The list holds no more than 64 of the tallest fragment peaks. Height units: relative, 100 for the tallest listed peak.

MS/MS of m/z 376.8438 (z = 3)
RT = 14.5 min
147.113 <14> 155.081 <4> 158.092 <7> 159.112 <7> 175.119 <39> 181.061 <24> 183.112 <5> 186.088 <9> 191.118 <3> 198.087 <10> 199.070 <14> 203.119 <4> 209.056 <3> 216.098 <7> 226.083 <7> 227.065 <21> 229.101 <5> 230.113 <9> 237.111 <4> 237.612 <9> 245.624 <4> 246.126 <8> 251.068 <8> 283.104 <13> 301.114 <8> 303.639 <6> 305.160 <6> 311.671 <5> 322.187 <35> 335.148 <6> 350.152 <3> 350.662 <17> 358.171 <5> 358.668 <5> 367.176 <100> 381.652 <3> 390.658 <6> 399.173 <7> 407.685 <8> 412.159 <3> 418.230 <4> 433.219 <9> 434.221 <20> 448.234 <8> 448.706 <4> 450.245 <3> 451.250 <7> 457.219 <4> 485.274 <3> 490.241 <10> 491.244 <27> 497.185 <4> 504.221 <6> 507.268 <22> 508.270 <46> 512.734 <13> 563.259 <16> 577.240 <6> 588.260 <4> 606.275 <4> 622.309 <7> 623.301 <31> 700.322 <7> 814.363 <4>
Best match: SQVNHDIC(+57.02)R - high, 99%
Molecular formula: C44H73N17O16S | Calculated monoisotopic mass: 1127.5142 Da | Error: -4.1 ppm | Bond coverage: 7 of 8 | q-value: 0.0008 | Source protein: Heparanase (Hpse, Q6YGZ1) | Protein positions: 112-120 | Species: Mus musculus | Stretches of unproven order: S1-Q2
Identified fragments:
mz,ion
175.12,y1
350.66,y5²⁺
563.26,y4
199.07,b2-NH3
512.73,y8-NH3²⁺
198.09,b2-H2O
407.69,y6²⁺
448.23,y3
399.17,y6-NH3²⁺
216.10,b2
158.09,y1-NH3
700.32,y5
335.15,y2
457.22,y7²⁺
814.36,y6
448.71,y7-NH3²⁺

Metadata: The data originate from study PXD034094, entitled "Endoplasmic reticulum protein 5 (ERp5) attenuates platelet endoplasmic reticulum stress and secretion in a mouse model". organism=Mus musculus. Sample details: genotype: wild type; material: platelet releasate; treatment: thrombin 0.5 U/ml; time: 5 min; sex: male. For digestion, trypsin was used. Measured on Q Exactive HF (HCD).